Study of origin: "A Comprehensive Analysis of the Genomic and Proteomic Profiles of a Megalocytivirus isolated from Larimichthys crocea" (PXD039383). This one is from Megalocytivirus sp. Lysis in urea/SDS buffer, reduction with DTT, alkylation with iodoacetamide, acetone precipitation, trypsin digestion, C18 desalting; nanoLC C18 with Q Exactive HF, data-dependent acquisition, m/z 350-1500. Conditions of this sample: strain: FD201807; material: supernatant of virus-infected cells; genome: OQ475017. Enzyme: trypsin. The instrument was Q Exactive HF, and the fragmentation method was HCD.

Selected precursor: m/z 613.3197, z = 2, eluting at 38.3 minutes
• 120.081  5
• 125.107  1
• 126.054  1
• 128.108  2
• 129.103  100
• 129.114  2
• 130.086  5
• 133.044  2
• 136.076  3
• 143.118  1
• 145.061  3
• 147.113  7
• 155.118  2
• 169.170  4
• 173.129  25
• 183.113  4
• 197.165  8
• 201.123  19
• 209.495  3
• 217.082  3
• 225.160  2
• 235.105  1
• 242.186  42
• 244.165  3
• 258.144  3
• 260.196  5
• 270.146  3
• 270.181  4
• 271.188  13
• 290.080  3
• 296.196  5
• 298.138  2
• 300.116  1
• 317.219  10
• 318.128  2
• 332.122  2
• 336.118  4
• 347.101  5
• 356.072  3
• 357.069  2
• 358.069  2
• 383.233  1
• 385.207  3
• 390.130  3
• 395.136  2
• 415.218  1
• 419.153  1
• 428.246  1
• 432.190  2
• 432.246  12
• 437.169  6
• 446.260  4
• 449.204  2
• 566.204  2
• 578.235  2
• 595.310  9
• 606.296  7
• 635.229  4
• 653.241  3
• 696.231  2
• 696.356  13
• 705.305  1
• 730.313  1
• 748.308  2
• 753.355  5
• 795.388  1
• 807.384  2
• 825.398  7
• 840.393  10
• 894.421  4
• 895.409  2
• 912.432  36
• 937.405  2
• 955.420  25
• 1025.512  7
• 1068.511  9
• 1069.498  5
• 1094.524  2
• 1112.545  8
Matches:
  LSISETYD(+57.02)LK, 75%
  anything else, 25%
Measured neutral mass: 1224.625 Da
Fragment matches: 147.11 [y1]; 260.20 [y2]; 432.25 [y3]; 595.31 [y4]; 696.36 [y5]; 825.40 [y6]; 912.43 [y7]; 1025.51 [y8]; 1112.55 [y9]; 201.12 [b2]; 129.10 [y1-H2O]; 130.09 [y1-NH3]; 242.19 [y2-H2O]; 415.22 [y3-NH3]; 807.38 [y6-H2O]; 894.42 [y7-H2O]; 895.41 [y7-NH3]; 1094.52 [y9-H2O]; 183.11 [b2-H2O]; 296.20 [b3-H2O]; 383.23 [b4-H2O]; 173.13 [a2]; 300.12 [int SET-H2O]; 318.13 [int SET]; 419.15 [int TYD(+57.02)-H2O]; 437.17 [int TYD(+57.02)]; 449.20 [int YD(+57.02)L]; 136.08 [imm(Y)]